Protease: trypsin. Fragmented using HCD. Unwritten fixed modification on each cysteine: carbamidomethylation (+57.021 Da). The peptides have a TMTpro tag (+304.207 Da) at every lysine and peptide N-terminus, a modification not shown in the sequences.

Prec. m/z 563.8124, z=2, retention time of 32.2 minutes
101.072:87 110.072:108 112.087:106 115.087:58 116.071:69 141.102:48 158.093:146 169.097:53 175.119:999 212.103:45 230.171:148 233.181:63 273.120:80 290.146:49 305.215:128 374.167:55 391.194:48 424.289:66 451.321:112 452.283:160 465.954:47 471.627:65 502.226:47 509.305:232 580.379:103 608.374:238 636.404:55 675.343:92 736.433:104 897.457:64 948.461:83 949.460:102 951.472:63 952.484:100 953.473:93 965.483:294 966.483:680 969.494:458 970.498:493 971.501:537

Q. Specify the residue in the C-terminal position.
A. Arginine, R.

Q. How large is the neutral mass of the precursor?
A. 1125.610 Da. Working: subtract the proton mass 1.00728 from the m/z, then multiply by 2.

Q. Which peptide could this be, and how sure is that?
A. FGVQTDR [confident]

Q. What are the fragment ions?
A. 175.119 -> y1; 290.146 -> y2; 391.194 -> y3; 675.343 -> y6; 452.283 -> b1; 509.305 -> b2; 608.374 -> b3; 736.433 -> b4; 158.093 -> y1-NH3; 273.120 -> y2-NH3; 374.167 -> y3-NH3; 502.226 -> y4-NH3; 424.289 -> a1; 580.379 -> a3; 101.072 -> immonium Q; 112.087 -> immonium R-NH3; 305.215 -> cleaved tag

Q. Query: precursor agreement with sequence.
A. Computed m/z 563.8124, giving -0.1 ppm error.

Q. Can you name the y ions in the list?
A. y1, y2, y3 and y6.

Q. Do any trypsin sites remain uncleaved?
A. Count: 0.

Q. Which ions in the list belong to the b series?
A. b1, b2, b3 and b4.